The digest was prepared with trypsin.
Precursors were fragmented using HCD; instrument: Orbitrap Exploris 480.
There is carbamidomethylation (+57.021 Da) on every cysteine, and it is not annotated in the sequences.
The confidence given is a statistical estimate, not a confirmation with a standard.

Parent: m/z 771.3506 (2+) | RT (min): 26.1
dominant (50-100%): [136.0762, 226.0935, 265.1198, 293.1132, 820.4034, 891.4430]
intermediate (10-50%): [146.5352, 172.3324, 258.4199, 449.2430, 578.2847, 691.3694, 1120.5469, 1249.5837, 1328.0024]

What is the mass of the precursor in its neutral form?
1540.687 Da. Working: subtract the proton mass 1.00728 from the m/z, then multiply by 2.

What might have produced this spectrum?
YEETQAELESSQK (prob. 90%)

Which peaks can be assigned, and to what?
* 136.0762 = immonium Y
* 265.1198 = a2+
* 293.1132 = b2+
* 449.2430 = y4+
* 578.2847 = y5+
* 691.3694 = y6+
* 820.4034 = y7+
* 891.4430 = y8+
* 1120.5469 = y10+
* 1249.5837 = y11+

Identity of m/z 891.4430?
The peak at m/z 891.4430 belongs to y8+, i.e. the last 8 residues (AELESSQK), charge 1+.

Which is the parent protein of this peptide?
LOW QUALITY PROTEIN: myosin-7B (MYH7B, A0ABM5G4M9, Pogona vitticeps), residues 1473 to 1485.

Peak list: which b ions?
b2.

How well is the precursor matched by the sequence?
Theory gives m/z 771.3519; the error is then -1.7 ppm.